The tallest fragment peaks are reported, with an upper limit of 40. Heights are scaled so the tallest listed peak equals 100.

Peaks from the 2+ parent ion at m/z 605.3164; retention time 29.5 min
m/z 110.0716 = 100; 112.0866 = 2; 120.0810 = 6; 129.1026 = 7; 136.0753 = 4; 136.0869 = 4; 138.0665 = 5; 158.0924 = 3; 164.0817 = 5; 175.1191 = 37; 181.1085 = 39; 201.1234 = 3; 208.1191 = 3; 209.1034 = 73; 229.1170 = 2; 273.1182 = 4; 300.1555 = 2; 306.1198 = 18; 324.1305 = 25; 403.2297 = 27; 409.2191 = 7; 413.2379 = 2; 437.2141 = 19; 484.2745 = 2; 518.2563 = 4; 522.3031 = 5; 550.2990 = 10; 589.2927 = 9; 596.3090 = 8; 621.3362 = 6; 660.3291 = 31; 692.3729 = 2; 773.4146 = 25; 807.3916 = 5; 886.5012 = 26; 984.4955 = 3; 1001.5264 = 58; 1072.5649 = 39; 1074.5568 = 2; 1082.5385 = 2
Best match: HADLLAADIDR
Reliability: tentative
Also possible: HADLLAADLDR (tentative)
I/L variants: identical fragment masses.
Precursor neutral mass: 1208.618 Da
Annotated peaks, taking the likeliest candidate: 110.0716 [immonium H] | 112.0866 [immonium R-NH3] | 158.0924 [y1-NH3] | 175.1191 [y1] | 181.1085 [a2] | 201.1234 [int. DL-CO] | 209.1034 [b2] | 229.1170 [int. DL] | 273.1182 [y2-NH3] | 300.1555 [int. ADL] | 306.1198 [b3-H2O] | 324.1305 [b3] | 403.2297 [y3] | 409.2191 [a4] | 413.2379 [int. ADLL] | 437.2141 [b4] | 518.2563 [y4] | 522.3031 [a5] | 550.2990 [b5] | 589.2927 [y5] | 596.3090 [precursor-H2O²⁺] | 621.3362 [b6] | 660.3291 [y6] | 692.3729 [b7] | 773.4146 [y7] | 886.5012 [y8] | 984.4955 [y9-NH3] | 1001.5264 [y9] | 1072.5649 [y10]

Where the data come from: Peptides were generated by digestion with trypsin. Instrument used: Q Exactive. Fragmentation used: HCD.